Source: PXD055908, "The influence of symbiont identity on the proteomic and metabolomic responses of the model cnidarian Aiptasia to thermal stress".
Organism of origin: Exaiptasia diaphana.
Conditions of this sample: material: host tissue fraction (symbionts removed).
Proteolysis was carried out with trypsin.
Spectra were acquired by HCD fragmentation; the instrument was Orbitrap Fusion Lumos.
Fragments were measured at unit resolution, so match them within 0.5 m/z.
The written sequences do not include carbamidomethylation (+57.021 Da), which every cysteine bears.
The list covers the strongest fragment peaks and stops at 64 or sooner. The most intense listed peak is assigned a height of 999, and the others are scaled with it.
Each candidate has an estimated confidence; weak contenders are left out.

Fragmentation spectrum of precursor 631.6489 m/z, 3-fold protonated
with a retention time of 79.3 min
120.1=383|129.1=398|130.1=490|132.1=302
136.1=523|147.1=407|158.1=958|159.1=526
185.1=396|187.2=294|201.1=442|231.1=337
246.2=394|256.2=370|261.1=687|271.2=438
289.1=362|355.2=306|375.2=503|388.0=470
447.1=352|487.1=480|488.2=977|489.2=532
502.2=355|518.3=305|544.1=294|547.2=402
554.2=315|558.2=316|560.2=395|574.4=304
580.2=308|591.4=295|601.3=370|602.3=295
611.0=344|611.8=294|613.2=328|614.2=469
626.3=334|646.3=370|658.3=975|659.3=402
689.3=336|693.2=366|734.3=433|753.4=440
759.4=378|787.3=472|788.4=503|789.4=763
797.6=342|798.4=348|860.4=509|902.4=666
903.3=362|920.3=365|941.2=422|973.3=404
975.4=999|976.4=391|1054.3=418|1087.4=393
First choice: AEYTDLINADEGLIEAR
Posterior probability: 0.99
Molecular formula: C81H129N21O31
Theoretical neutral mass: 1891.9163 Da
Error: +4.5 ppm
Matched intensity: 31%
Bonds covered: 12 of 16
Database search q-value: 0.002
Residues the ladder does not order: A1-D5
Fragment assignments: Imm-Y 136.1, y2+ 246.2, y3+ 375.2, y4+ 488.2, y10++ 544.1, b10++ 554.2, b5+ 580.2, y5+ 601.3, y6+ 658.3, y6+ M+1 659.3, b6+ 693.2, y7+ 787.3, b16++ 860.4, y8+ 902.4, y8+ M+1 903.3, b8+ 920.3, y9+ 973.3, y10+ 1087.4